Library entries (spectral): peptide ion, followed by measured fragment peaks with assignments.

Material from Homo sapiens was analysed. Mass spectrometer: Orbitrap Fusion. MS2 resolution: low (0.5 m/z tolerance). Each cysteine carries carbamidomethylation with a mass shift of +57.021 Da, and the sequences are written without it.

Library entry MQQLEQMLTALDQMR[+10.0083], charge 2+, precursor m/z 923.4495
149.02 / 17
185.08 / 38 y1
187.07 / 20
214.14 / 15
215.07 / 34
240.08 / 16
242.11 / 20 b2-H2O
243.04 / 35 b2-NH3
244.08 / 14
249.10 / 16
257.05 / 15
260.03 / 81 b2
261.02 / 15
263.07 / 31
277.10 / 22
316.12 / 18 y2
333.15 / 19
353.09 / 22
354.02 / 15
362.09 / 18
371.15 / 48 b3-NH3
378.14 / 46
388.11 / 70 b3
389.10 / 20 b3 13C
427.26 / 14
443.23 / 14
444.15 / 65 y3
481.20 / 14
482.23 / 18
491.25 / 23
501.21 / 22 b4
502.23 / 16
559.27 / 31 y4
613.27 / 14 b5-NH3
639.39 / 14
672.27 / 45 y5
714.28 / 15
743.33 / 49 y6
744.26 / 20 y6 13C
754.41 / 18
844.36 / 86 y7
845.38 / 29 y7 13C
899.34 / 17
957.48 / 94 y8
958.48 / 38 y8 13C
1088.50 / 84 y9
1089.51 / 38 y9 13C
1127.39 / 21
1128.62 / 14
1199.50 / 27 y10-NH3
1216.55 / 91 y10
1217.54 / 53 y10 13C
1238.51 / 20
1255.60 / 14
1327.58 / 18 y11-H2O
1338.53 / 18
1345.58 / 100 y11
1346.56 / 55 y11 13C
1354.59 / 21
1355.58 / 15
1458.62 / 67 y12
1459.57 / 44 y12 13C
1586.65 / 29 y13
1587.58 / 18 y13 13C
Probability correct: 99%